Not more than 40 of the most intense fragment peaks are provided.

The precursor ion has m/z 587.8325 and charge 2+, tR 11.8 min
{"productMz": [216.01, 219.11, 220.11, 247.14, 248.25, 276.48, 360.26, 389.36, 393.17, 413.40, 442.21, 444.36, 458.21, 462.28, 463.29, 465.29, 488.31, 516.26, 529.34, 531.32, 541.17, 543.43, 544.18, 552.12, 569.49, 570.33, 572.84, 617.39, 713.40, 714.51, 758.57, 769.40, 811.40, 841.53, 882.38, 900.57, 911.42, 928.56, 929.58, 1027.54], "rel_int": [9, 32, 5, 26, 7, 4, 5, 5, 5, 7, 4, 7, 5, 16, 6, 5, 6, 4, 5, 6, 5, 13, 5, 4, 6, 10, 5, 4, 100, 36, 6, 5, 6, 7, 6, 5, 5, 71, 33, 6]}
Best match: FVSQPQVLTR
Assignment confidence: 99%
PTMs: none | Theoretical neutral mass: 1173.6506 Da | Mass error: -0.1 ppm | Matched intensity: 74% | Bond coverage: 6 of 9 | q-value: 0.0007 | Neutral mass: 1173.650 Da | Order not shown by the fragments: P5-Q6, L8-R10
Peak labels:
219.11: a2
247.14: b2
389.36: y3
444.36: b4-H2O
462.28: b4
463.29: b4 isotope
488.31: y4
531.32: a5
713.40: y6
714.51: y6 isotope
769.40: b7-NH3
841.53: y7
882.38: b8-NH3
911.42: y8-NH3
928.56: y8
929.58: y8 isotope
1027.54: y9

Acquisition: Digestion protease: trypsin. Measurements were performed with LTQ Orbitrap Elite as the instrument. Expect fragment mass errors of up to 0.5 m/z.